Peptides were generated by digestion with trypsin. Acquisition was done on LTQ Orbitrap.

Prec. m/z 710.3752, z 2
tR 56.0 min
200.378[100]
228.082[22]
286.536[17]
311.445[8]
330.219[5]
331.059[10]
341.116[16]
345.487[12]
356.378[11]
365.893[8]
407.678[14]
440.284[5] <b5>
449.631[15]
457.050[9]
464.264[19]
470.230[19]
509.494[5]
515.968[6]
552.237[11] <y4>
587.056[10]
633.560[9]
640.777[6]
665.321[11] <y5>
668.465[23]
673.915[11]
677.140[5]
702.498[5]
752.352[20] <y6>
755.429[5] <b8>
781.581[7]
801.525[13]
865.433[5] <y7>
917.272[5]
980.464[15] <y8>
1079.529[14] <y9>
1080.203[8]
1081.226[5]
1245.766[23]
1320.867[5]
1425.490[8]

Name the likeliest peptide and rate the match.
1. GVAIVDLSLDDFR: 0.99